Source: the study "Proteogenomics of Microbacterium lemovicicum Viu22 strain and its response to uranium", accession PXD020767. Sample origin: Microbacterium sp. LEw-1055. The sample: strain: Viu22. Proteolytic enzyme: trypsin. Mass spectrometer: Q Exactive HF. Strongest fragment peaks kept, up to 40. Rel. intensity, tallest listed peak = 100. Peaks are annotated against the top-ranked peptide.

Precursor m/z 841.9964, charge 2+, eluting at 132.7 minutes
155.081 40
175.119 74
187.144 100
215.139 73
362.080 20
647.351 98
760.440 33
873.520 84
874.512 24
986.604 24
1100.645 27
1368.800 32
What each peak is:
- y1 +R, 175.119
- y5, 647.351
- y6 +I, 760.440
- y7 +L, 873.520
- y8 +L, 986.604
- y9 +N, 1100.645
- b2 +TL, 215.139
- a2, 187.144
- int PG, 155.081
Rank 1: TLTPGLNLLIPFIDR
Estimated probability: 99%
Alternatives: nothing close
Modified residues: none; Calculated mass: 1681.9767 Da; Precursor mass error: +0.9 ppm; Backbone bonds with an ion: 7 of 14; Neutral mass: 1681.978 Da; Residues whose order the peaks leave open: T1-L2, T3-L6, P11-D14